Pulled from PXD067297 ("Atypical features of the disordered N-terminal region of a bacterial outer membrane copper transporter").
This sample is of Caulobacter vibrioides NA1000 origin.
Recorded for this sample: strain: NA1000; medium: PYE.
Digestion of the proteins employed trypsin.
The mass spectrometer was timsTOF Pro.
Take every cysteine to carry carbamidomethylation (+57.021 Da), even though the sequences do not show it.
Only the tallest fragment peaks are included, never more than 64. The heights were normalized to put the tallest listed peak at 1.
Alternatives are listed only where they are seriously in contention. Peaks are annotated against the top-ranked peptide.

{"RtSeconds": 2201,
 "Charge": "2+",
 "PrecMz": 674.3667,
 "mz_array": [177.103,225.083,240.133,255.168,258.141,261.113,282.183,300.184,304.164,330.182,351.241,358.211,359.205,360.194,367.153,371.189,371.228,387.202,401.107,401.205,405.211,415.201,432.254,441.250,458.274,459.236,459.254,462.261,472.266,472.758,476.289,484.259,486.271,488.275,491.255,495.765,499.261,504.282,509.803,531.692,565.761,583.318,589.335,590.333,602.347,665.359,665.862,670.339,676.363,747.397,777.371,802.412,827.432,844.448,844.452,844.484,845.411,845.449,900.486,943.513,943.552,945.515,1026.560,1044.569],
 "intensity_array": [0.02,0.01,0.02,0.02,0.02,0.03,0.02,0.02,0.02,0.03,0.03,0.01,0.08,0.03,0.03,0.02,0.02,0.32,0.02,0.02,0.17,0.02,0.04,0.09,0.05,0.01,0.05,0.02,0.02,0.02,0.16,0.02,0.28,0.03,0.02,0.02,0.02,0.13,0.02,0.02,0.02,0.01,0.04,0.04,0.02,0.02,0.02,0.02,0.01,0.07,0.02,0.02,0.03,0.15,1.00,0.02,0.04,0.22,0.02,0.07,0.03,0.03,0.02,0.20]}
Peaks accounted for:
177.103 → a2
304.164 → b3
330.182 → y3-NH3
387.202 → b4-H2O
401.205 → internal ASEL
405.211 → b4
472.266 → y9(2+)
476.289 → a5
486.271 → b5-H2O
504.282 → b5
583.318 → b6-H2O
589.335 → y5
665.359 → precursor-H2O(2+)
665.862 → precursor-NH3(2+)
676.363 → y6
747.397 → y7
827.432 → y8-NH3
844.452 → y8
845.449 → y8 13C
943.513 → y9
1026.560 → y10-H2O
1044.569 → y10
Peptide matches:
1. FGVTVPASELATR [0.99]
PTMs: none; Chemical formula: C60H98N16O19; Calculated mass: 1346.7194 Da; Precursor mass error: -0.4 ppm; Explained intensity: 70%; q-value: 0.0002; From protein: Trigger factor (tig, B8GX17); Position in protein: 15-27; Observed mass: 1346.719 Da; Specificity: one end was not made by the enzyme; Order taken from the database: F1-V3, E9-R13